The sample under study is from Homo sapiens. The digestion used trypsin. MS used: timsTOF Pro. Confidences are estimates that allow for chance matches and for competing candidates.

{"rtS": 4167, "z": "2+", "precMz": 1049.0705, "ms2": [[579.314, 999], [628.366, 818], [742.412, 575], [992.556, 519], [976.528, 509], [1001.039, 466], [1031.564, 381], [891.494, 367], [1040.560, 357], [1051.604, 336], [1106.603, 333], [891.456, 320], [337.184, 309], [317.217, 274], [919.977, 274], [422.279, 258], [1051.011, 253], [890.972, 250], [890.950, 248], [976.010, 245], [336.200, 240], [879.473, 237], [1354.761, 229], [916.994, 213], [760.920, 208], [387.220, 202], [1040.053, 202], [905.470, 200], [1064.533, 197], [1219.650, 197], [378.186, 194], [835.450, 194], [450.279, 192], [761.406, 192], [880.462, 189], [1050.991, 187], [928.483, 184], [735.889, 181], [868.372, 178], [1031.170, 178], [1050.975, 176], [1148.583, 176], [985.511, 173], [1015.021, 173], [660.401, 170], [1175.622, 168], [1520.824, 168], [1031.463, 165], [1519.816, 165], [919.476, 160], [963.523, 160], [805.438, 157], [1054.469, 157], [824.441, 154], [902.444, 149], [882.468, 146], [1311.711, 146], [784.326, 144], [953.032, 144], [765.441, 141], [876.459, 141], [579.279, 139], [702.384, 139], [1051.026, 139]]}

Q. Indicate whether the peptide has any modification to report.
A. None.

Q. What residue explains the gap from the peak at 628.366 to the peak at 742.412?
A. For a gap of 114.046, the match is asparagine (N), with residue mass 114.043.

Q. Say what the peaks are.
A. 317.217 y3, 337.184 b4, 422.279 a5, 450.279 b5, 579.314 b6, 628.366 y6, 702.384 y13-H2O 2+, 742.412 y7, 824.441 y15 2+, 879.473 y8, 882.468 b17-NH3 2+, 890.972 b17 2+, 905.470 b9, 919.476 b18 2+, 919.977 b18 2+ isotope, 976.010 b19 2+, 992.556 y9, 1040.053 precursor-H2O 2+, 1040.560 precursor-NH3 2+, 1175.622 y11-NH3

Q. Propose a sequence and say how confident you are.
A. PPAALEPQTTVIHNPVDGIK (confidence 0.99)